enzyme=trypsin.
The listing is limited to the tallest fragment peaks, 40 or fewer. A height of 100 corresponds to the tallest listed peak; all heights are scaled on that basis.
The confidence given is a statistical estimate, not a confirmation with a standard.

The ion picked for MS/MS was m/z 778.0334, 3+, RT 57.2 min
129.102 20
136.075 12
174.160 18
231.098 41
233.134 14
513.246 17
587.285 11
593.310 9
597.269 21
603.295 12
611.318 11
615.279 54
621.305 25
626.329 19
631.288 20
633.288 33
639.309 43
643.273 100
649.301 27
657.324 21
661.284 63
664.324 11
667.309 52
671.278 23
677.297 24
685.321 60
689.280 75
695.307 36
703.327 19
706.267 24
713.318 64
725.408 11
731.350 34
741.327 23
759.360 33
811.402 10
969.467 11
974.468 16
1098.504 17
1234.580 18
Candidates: {"HDFIIVEDEPYYFLQM(ox)EK": "very likely, 90%"}
Mods: oxidation on M16
Chemical formula: C109H154N22O33S
Monoisotopic mass: 2331.0769 Da
Intensity explained: 14%
Bond coverage: 8 of 17
Stretches of unproven order: H1-I4, E7-D8, P10-Y11, L14-K18
Explained peaks:
y1-H2O	129.102
b5	626.329
y9	1234.580
b4	513.246
b9	1098.504
y7	974.468
Imm-Y	136.075
b8	969.467
y5	664.324
b6	725.408
y6	811.402